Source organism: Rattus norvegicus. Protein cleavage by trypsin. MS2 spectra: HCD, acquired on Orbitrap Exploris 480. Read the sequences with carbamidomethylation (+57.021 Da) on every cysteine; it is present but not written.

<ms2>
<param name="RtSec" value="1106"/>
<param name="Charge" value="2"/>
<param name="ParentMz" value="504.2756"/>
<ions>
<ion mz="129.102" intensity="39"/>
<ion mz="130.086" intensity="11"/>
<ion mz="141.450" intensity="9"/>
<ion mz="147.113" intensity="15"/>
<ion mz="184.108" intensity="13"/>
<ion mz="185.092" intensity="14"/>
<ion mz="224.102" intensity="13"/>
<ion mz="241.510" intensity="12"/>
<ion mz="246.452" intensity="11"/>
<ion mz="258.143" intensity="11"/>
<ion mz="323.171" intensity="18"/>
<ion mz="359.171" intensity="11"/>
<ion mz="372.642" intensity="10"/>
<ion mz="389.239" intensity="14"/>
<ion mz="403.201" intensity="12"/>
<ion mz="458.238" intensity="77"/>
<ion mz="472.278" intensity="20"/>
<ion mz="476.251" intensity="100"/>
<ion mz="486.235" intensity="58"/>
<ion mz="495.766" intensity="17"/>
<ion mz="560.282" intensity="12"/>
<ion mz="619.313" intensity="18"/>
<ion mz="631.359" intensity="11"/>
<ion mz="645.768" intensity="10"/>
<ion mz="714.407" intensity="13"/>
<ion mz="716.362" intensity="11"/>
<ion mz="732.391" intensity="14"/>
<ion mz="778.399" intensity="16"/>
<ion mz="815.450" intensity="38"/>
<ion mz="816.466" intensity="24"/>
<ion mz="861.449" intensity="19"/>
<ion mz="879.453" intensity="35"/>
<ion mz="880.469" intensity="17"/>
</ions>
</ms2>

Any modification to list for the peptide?
Yes, the peptide bears oxidation on M3.

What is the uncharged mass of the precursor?
1006.537 Da, the result of (m/z minus 1.00728) times 2.

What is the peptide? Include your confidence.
{"KTM(+15.99)LELEK": "firm, 99%"}

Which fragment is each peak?
129.102 y1-H2O; 815.450 y7-CH4SO; 879.453 y7; 472.278 parent-CH4SO++; 861.449 b7; 619.313 b5; 495.766 parent-NH3++; 778.399 y6; 147.113 y1; 732.391 b6; 389.239 y3; 714.407 y6-CH4SO; 130.086 y1-NH3; 359.171 b3-H2O; 258.143 y2-H2O; 631.359 y5

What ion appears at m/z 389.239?
The ion y3 accounts for m/z 389.239: the last 3 residues (LEK), charge 1+.

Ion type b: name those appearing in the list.
b5, b6 and b7.

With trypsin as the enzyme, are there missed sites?
Missed after K1; count 1.

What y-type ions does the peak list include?
y1, y3, y5, y6 and y7.